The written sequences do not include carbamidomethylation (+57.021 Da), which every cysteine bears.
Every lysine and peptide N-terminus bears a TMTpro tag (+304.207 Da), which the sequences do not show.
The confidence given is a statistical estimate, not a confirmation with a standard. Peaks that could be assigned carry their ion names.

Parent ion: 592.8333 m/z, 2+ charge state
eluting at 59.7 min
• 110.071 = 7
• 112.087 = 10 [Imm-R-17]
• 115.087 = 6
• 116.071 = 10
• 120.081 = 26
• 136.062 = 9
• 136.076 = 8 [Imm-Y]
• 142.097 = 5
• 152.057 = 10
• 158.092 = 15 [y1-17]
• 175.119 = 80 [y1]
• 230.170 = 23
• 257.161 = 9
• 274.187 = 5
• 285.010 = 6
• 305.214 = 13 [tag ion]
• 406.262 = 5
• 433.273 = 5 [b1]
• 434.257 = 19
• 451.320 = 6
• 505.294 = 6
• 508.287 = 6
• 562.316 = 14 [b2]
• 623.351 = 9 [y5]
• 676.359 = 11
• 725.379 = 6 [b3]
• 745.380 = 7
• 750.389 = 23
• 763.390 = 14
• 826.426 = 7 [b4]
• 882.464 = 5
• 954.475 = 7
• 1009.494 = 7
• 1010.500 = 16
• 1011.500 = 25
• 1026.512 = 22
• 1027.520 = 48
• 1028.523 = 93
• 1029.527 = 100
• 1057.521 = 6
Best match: QEYTIAR (strong, 95%)
Modifications: only the fixed ones; Molecular formula: C46[13C]7H86N12[15N]2O16; Calculated mass: 1183.6522 Da; Explained intensity: 24%; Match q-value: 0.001; From protein: Tyrosine-protein kinase transmembrane receptor ROR2 (ROR2, Q01974); Protein positions: 266-272; Neutral mass: 1183.652 Da; Order taken from the database: I5-A6

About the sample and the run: This one is from Homo sapiens. The proteins underwent trypsin digestion. Mass spectrometer: Orbitrap Exploris 480. Fragmentation method: HCD.